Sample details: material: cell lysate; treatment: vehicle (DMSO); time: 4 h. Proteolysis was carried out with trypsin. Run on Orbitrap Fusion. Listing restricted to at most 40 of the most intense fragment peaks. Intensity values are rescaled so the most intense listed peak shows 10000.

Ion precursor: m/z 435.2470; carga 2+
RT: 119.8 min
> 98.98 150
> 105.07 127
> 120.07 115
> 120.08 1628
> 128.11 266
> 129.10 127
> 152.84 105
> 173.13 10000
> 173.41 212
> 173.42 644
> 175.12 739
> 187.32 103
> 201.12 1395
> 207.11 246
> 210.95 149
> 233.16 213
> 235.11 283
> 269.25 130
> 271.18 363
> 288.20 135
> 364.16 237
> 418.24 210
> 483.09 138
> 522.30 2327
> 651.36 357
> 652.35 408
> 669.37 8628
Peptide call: SIFSFLR, 75%; else SIFSFIR, 15%
I/L variants: identical fragment masses.
Neutral mass: 868.479 Da
Ion assignments, taking the likeliest candidate:
* 175.12 = y1
* 288.20 = y2
* 522.30 = y4
* 669.37 = y5
* 201.12 = b2
* 271.18 = y2-NH3
* 418.24 = y3-NH3
* 651.36 = y5-H2O
* 652.35 = y5-NH3
* 173.13 = a2
* 207.11 = FS-CO internal
* 235.11 = FS internal
* 120.08 = imm F